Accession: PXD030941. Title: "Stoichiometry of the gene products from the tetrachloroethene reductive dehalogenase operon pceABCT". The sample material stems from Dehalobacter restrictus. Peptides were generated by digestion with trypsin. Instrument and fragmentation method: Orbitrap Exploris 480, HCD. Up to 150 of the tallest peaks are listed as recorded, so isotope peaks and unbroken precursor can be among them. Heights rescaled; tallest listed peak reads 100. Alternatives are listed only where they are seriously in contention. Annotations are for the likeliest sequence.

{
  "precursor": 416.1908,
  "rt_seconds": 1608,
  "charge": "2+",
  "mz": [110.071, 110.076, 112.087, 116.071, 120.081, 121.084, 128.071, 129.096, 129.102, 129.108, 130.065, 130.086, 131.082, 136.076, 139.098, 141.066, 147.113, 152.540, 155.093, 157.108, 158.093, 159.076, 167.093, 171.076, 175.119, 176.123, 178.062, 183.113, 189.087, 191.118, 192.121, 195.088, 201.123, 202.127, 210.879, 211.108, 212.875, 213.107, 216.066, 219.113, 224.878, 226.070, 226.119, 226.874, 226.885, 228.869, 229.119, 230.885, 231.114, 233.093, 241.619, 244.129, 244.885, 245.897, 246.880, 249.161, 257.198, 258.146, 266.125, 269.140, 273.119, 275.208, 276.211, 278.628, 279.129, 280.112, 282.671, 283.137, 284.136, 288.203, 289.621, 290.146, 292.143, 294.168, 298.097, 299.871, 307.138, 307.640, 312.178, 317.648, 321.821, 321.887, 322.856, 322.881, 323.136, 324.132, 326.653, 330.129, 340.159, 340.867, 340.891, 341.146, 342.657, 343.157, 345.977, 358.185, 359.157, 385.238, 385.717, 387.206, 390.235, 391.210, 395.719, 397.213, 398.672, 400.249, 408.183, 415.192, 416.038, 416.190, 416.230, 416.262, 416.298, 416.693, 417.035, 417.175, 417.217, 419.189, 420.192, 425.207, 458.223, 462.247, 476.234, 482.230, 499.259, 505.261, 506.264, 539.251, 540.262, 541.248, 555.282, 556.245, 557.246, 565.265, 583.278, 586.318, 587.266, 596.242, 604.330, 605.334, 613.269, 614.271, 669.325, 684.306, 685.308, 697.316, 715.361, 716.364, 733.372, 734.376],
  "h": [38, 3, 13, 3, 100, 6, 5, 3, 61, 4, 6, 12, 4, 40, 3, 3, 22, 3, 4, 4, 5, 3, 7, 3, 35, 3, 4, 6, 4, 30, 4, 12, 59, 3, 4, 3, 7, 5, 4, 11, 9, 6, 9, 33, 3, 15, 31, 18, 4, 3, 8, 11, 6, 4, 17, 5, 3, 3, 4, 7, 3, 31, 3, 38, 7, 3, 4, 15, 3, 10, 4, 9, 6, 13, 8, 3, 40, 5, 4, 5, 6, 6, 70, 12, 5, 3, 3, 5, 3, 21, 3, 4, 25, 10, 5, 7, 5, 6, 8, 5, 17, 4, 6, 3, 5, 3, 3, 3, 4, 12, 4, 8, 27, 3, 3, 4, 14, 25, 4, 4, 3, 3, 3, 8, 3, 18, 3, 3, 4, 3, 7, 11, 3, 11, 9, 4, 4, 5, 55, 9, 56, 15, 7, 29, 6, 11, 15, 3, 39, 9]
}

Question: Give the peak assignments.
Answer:
m/z 175.119: y1 +R
m/z 290.146: y2 +D
m/z 419.189: y3 +E
m/z 556.245: y4 +H
m/z 278.628: y4^2+
m/z 613.269: y5 +G
m/z 307.138: y5^2+
m/z 684.306: y6 +A
m/z 342.657: y6^2+
m/z 219.113: b2 +FA
m/z 157.108: y1-18
m/z 158.093: y1-17
m/z 273.119: y2-17
m/z 596.242: y5-17
m/z 191.118: a2
m/z 416.190: precursor^2+
m/z 266.125: int. AGH
m/z 324.132: int. GHE
m/z 110.071: imm(H)
m/z 112.087: imm(R-17)
m/z 120.081: imm(F)
m/z 121.084: imm(F) isotope
m/z 176.123: y1 isotope
m/z 192.121: a2 isotope
m/z 279.129: y4^2+ isotope
m/z 307.640: y5^2+ isotope
m/z 343.157: y6^2+ isotope
m/z 420.192: y3 isotope
m/z 557.246: y4 isotope
m/z 614.271: y5 isotope
m/z 685.308: y6 isotope

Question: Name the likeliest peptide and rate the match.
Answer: FAGHEDR (0.99)

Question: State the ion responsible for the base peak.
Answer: m/z 120.081 is labelled imm(F), which refers to the immonium ion of phenylalanine.

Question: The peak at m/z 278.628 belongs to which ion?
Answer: The ion observed at m/z 278.628 is y4^2+. It represents the last 4 residues (HEDR), charge 2+.

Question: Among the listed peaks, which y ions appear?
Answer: y1, y2, y3, y4, y5 and y6.